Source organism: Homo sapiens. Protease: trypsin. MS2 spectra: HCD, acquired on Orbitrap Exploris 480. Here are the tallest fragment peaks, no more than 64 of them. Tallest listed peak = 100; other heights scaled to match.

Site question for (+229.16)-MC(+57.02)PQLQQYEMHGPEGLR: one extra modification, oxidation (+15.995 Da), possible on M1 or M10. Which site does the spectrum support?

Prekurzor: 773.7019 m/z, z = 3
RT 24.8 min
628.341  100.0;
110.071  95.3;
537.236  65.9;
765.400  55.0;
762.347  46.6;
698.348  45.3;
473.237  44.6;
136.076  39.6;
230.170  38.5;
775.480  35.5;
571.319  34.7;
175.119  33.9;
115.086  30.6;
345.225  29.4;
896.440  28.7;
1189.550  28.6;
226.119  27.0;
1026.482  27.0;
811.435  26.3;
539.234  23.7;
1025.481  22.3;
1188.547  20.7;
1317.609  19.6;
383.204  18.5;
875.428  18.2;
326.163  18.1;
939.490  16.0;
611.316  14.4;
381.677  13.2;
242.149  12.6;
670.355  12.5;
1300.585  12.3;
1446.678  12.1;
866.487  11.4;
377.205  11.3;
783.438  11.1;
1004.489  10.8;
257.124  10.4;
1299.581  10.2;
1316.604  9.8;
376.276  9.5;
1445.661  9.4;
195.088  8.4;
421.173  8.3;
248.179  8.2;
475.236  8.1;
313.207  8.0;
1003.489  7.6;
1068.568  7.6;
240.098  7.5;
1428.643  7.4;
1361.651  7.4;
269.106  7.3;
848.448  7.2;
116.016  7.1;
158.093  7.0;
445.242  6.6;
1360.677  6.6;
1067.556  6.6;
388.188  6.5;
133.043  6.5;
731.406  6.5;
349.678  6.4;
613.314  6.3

Answer: M1 ((+229.16)-M(+15.99)C(+57.02)PQLQQYEMHGPEGLR). The fragment evidence, b2 at 537.236, b4 at 762.347 and y8 at 896.440, agrees with M1 but not with M10.

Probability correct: 0.99
Ions assigned:
y1 175.119
y3 345.225
y5 571.319
y6 628.341
y7 765.400
y7++ 383.204
y8 896.440
y9 1025.481
y10 1188.547
y11 1316.604
b1 377.205
b2 537.236
b4 762.347
b5 875.428
b6 1003.489
y1-NH3 158.093
y6-NH3 611.316
y11-NH3 1299.581
b2-CH4SO 473.237
b4-CH4SO 698.348
b5-CH4SO 811.435
b6-CH4SO 939.490
b7-CH4SO 1067.556
internal-HG 195.088
internal-PQ 226.119
internal-QL 242.149
internal-QQ 257.124
internal-MH 269.106
internal-QYE 421.173
H immonium 110.071
C(cam) immonium 133.043
Y immonium 136.076
whole tag 230.170
y9 isotope 1026.482
b7-CH4SO isotope 1068.568
y10 isotope 1189.550
y11-NH3 isotope 1300.585